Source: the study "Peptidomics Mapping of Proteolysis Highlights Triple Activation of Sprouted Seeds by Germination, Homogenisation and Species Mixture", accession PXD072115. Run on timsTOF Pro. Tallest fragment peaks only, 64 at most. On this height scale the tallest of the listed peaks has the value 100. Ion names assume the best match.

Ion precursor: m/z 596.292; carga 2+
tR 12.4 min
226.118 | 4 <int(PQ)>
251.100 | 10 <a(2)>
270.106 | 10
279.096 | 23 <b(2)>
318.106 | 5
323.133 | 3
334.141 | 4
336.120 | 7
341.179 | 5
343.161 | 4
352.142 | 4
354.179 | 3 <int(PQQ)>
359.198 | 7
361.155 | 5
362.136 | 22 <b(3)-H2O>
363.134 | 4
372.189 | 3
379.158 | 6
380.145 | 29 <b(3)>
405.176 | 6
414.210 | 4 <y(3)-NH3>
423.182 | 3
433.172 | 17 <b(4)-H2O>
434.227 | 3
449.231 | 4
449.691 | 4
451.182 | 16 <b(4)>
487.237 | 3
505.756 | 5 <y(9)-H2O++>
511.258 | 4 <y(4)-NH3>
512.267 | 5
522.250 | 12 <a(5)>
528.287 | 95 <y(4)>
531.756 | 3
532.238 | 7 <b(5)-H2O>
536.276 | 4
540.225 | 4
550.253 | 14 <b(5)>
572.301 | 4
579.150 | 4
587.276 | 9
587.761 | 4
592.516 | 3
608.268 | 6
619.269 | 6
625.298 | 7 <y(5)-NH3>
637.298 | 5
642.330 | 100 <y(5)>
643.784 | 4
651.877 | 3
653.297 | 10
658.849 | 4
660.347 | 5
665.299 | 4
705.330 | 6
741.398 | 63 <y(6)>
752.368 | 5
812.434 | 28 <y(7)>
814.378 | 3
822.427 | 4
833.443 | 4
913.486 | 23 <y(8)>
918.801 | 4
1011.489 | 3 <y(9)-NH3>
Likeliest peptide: YDTAVNPQQR [99%]
Mods: none
Elemental formula: C50H78N16O18
Calculated monoisotopic mass: 1190.5680 Da
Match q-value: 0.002
Protein's organism: Cicer arietinum
Measured neutral mass: 1190.569 Da